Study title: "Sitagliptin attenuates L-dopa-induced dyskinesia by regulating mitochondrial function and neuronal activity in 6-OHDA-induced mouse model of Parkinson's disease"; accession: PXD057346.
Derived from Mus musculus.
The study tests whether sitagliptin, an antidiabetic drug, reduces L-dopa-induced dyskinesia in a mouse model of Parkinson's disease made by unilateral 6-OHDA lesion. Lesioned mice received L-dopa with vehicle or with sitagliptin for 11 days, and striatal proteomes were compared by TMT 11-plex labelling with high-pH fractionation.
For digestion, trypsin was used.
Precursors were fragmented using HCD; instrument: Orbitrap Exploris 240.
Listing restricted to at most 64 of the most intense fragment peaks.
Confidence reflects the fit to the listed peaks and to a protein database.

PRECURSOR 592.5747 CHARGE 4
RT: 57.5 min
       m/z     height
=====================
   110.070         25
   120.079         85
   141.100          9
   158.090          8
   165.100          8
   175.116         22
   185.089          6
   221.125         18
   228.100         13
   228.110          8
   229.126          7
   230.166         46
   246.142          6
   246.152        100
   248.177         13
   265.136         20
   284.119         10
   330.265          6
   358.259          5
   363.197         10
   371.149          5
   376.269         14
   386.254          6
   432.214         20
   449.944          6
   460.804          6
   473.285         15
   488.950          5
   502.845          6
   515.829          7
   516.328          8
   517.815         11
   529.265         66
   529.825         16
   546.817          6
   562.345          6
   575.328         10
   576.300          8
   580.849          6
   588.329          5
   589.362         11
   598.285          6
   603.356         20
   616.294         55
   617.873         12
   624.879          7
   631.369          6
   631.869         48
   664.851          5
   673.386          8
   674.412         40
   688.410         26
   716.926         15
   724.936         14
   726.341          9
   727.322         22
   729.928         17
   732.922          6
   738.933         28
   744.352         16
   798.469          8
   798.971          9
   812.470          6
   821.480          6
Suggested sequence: IDDK[TMT6plex]K[TMT6plex]FGLTFQSPADAR
Certainty: 0.99
PTMs: a TMT 6/10/11-plex tag on K4 and a TMT 6/10/11-plex tag on K5 | Molecular formula: C101[13C]8H173N25[15N]2O31 | Theoretical neutral mass: 2366.3000 Da | Precursor mass error: -12.8 ppm | Organism: Mus musculus
Peak annotations: imm. F (120.079), y1-NH3+ (158.090), y1+ (175.116), internal SP (185.089), y2-NH3+ (229.126), cleaved tag (230.166), y2+ (246.152), y5++ (265.136), internal PAD (284.119), internal SPAD (371.149), y4+ (432.214), internal DK[TMT6plex] (473.285), y5+ (529.265), b5++ (529.825), internal K[TMT6plex]FG (562.345), y6-H2O+ (598.285), b6++ (603.356), y6+ (616.294), b7++ (631.869), b8++ (688.410), y7-H2O+ (726.341), y7-NH3+ (727.322), b9-H2O++ (729.928), b9++ (738.933), y7+ (744.352), b10++ (812.470)